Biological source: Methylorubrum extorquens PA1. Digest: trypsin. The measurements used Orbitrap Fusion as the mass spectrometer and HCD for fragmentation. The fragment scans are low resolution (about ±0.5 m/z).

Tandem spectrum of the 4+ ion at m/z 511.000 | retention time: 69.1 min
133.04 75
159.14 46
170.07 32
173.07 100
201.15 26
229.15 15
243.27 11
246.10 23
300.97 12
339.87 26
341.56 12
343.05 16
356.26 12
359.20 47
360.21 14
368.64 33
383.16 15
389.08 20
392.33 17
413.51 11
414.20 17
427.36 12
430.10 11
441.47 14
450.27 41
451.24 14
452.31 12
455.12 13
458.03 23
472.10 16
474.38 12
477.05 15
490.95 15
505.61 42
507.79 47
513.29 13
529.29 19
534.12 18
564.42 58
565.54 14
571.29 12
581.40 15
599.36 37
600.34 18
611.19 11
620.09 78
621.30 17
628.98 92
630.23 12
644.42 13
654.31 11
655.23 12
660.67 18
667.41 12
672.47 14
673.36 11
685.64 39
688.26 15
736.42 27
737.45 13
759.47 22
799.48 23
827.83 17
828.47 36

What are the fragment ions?
* 159.14 = Imm-W
* 173.07 = a2
* 201.15 = b2
* 229.15 = y2-NH3
* 246.10 = y2
* 359.20 = a3
* 383.16 = y3
* 450.27 = y7++
* 458.03 = b8++
* 507.79 = y8++
* 564.42 = y9++
* 599.36 = y5
* 600.34 = y5 M+1
* 628.98 = y10++
* 644.42 = b11-H2O++ or a6
* 654.31 = b6-H2O
* 672.47 = b6
* 685.64 = y11++
* 736.42 = y6
* 737.45 = y6 M+1
* 799.48 = y13++

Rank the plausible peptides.
1. TVWGDLIELDYHSEHAR - secure, 99%

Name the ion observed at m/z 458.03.
You are looking at b8++ at m/z 458.03, which corresponds to the first 8 residues (TVWGDLIE), charge 2+.

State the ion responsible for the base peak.
For m/z 173.07, the assignment is a2: the first 2 residues (TV), charge 1+, minus CO.

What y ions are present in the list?
y2, y3, y5, y6, y7, y8, y9, y10, y11 and y13.